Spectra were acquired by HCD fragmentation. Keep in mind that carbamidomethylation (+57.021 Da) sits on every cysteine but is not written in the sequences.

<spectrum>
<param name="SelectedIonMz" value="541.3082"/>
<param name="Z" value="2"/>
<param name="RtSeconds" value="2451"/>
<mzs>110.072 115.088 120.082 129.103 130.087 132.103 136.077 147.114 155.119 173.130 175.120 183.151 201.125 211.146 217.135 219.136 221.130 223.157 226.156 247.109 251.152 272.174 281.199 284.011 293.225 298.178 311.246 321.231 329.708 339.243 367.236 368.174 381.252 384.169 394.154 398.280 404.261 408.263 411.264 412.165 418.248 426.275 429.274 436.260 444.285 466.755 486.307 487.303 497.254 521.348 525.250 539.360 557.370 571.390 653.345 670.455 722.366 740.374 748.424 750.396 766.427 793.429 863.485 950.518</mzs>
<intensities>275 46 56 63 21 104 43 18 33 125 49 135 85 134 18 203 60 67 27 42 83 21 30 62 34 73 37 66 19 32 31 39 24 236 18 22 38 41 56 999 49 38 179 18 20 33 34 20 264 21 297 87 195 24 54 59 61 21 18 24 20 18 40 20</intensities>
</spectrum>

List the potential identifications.
[Gln->pyro-Glu]-QYHIKPLSL - 99%

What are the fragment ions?
H immonium (110.072) | y1 (132.103) | Y immonium (136.077) | int. PL-CO (183.151) | y2-H2O (201.125) | int. PL (211.146) | y2 (219.136) | int. HI-CO (223.157) | int. KP (226.156) | a2 (247.109) | int. HI (251.152) | int. PLS (298.178) | int. IKP (339.243) | a3 (384.169) | b3-H2O (394.154) | y7^2 (404.261) | y4-H2O (411.264) | b3 (412.165) | int. KPLS (426.275) | y4 (429.274) | b8-H2O^2 (466.755) | a4 (497.254) | b4 (525.250) | y5-H2O (539.360) | y5 (557.370) | b5 (653.345) | y6 (670.455) | b6 (750.396) | b7 (863.485) | b8 (950.518)

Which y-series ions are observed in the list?
y1, y2, y4, y5, y6 and y7.

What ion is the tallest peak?
Assignment for m/z 412.165: b3, i.e. the first 3 residues (QYH), charge 1+.

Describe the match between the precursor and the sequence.
Compared with the calculated m/z (541.3057), the error amounts to +4.7 ppm.

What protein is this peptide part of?
BBSome complex member BBS7 (BBS7, Q8IWZ6), residues 485 to 493.